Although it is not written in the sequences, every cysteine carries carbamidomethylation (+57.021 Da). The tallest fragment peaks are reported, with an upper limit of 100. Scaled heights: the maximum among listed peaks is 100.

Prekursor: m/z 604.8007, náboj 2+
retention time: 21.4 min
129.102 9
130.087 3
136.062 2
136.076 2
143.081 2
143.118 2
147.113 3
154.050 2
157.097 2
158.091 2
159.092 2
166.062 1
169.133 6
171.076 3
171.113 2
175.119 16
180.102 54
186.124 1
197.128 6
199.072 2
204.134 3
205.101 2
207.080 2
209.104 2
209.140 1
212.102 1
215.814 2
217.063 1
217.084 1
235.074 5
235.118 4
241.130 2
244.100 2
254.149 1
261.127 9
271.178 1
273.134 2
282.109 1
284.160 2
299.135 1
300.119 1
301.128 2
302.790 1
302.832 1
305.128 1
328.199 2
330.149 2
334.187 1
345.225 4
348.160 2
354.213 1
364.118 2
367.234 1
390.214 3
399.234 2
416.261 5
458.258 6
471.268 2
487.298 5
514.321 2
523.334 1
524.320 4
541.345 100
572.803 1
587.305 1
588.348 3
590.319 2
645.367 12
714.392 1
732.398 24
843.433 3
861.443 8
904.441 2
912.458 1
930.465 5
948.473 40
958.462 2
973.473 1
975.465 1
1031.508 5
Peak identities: 175.119 -> y1 +R | 345.225 -> y3 +GI | 416.261 -> y4 +A | 487.298 -> y5 +A | 588.348 -> y6 +T | 645.367 -> y7 +G | 732.398 -> y8 +S | 861.443 -> y9 +E | 948.473 -> y10 +S | 261.127 -> b2 +IM[Oxidation] | 348.160 -> b3 +S | 158.091 -> y1-NH3 | 271.178 -> y2-NH3 | 328.199 -> y3-NH3 | 399.234 -> y4-NH3 | 714.392 -> y8-H2O | 843.433 -> y9-H2O | 930.465 -> y10-H2O | 1031.508 -> y11-CH4SO | 197.128 -> b2-CH4SO | 284.160 -> b3-CH4SO | 330.149 -> b3-H2O | 572.803 -> p-CH4SO++ | 364.118 -> int. M[Oxidation]SE
Interpretation: IM[Oxidation]SESGTAAGIR (0.99)
Mods: oxidation on M2
Calculated monoisotopic mass: 1207.5867 Da
Intensity explained: 38%
Cleavages seen: 9 of 11
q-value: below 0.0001
Protein match: Alanine--tRNA ligase (alaS, B4EUV7)

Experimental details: Organisms in this study: Candida albicans and Proteus mirabilis HI4320. The sample: strain: HI4320; medium: KBM cell culture medium; treatment: none (unconditioned medium); time: 5 h. For digestion, trypsin was used. The instrument in this experiment was Q Exactive HF.